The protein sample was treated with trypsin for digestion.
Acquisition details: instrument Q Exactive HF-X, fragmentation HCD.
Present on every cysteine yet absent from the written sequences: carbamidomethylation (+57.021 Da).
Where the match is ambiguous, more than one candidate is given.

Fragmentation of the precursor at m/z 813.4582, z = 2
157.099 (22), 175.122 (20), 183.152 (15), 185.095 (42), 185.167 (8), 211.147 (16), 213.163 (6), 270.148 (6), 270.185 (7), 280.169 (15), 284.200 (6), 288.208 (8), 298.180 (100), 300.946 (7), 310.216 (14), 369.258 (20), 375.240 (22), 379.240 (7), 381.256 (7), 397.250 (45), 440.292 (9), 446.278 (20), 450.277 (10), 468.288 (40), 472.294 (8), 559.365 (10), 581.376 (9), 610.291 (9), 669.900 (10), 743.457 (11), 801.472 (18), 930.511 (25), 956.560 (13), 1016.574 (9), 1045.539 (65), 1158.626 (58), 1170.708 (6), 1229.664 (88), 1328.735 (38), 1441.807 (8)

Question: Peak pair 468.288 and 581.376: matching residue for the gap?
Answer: The two peaks differ by 113.088; this matches leucine or isoleucine (L/I), residue mass 113.084.

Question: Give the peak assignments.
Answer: 298.180 b3 | 1229.664 y11 | 1045.539 y9 | 1158.626 y10 | 397.250 b4 | 185.095 b2 | 468.288 b5 | 1328.735 y12 | 930.511 y8 | 375.240 y3 | 157.099 a2 | 175.122 y1 | 446.278 y4 | 801.472 y7 | 211.147 internal PI | 183.152 internal PI-CO | 280.169 b3-H2O | 310.216 internal PIV | 450.277 b5-H2O | 559.365 y5 | 440.292 a5 | 581.376 b6 | 185.167 internal IV-CO | 288.208 y2 | 270.185 a3 | 379.240 b4-H2O | 381.256 internal PIVA | 213.163 internal IV | 284.200 internal IVA

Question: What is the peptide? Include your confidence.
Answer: SPIVALDENQLASIR
Probability correct: 0.99
Not ruled out: none in contention

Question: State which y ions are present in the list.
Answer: y1, y2, y3, y4, y5, y7, y8, y9, y10, y11 and y12.

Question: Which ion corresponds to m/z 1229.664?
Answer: What appears at m/z 1229.664 is y11, namely the last 11 residues (ALDENQLASIR), charge 1+.

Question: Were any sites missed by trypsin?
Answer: No missed cleavages.

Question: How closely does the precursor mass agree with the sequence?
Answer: Error in ppm: +14.4 (calculated m/z 813.4465).